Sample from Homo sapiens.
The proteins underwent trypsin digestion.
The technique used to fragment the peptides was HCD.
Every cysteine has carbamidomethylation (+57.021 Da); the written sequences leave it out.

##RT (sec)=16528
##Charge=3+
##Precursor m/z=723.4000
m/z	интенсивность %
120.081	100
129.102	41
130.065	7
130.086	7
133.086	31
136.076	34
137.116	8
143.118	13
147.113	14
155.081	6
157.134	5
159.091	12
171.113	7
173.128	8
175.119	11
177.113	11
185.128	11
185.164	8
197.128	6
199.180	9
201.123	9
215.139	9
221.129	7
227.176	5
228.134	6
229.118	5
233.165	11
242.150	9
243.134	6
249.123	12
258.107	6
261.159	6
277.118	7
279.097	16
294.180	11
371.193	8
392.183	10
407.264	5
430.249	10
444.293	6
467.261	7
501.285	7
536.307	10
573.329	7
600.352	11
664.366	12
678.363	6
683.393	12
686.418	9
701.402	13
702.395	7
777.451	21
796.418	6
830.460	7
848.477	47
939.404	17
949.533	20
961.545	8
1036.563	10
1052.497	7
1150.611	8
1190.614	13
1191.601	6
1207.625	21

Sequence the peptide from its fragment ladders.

From precursor m/z 723.4000 and charge 3+, the neutral mass comes to 2167.178 Da.

The y-ion series, read from the C-terminus, with a start of 19.018 (water plus a proton):
y1 147.113: +128.095 = K
y2 294.180: +147.067 = F
y3 407.264: +113.084 = L/I
y4 536.307: +129.043 = E
y5 664.366: +128.059 = Q
y6 777.451: +113.085 = L/I
y8 949.533: +172.082 = perhaps A + T (order unknown)
y9 1036.563: +87.030 = S
y10 1150.611: +114.048 = N
y11 1207.625: +57.014 = G
MH+ exceeds the last y ion by 960.56, corresponding to a gap of unknown composition

With a proton (1.007) as the starting point, the b ladder from the N-terminus reads:
b2 171.113: +170.106 = perhaps A + V, or G + L/I (order unknown)
b4 430.249: +259.136 = perhaps K + M (order unknown)
b5 501.285: +71.036 = A
b6 600.352: +99.067 = V
b7 701.402: +101.050 = T
b8 848.477: +147.075 = F
b9 961.545: +113.068 = L/I

From these steps alone: <gap 170.106><gap 259.136>AVTFLGNS<gap 172.082>LQELFK. Leu and Ile weigh the same, so both are written L.

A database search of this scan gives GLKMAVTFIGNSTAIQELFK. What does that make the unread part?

- GL: calculated 170.106, observed 170.106
- KM: calculated 259.135, observed 259.136
- TA: calculated 172.085, observed 172.082
Peptide mass: 2167.171 Da (calculated).

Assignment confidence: 0.99
Fragment assignments:
147.113,y1 +K
294.180,y2 +F
407.264,y3 +L
536.307,y4 +E
664.366,y5 +Q
777.451,y6 +I
949.533,y8 +TA
1036.563,y9 +S
1150.611,y10 +N
1207.625,y11 +G
171.113,b2 +GL
430.249,b4 +KM
501.285,b5 +A
600.352,b6 +V
701.402,b7 +T
848.477,b8 +F
961.545,b9 +I
129.102,y1-H2O
130.086,y1-NH3
1190.614,y11-NH3
683.393,b7-H2O
830.460,b8-H2O
143.118,a2
157.134,internal AI-CO
173.128,internal VT-CO
185.128,internal AI
201.123,internal VT
215.139,internal EL-CO
221.129,internal TF-CO
233.165,internal FI-CO
242.150,internal IQ
243.134,internal EL
249.123,internal TF
258.107,internal QE
261.159,internal FI
371.193,internal IQE
120.081,immonium F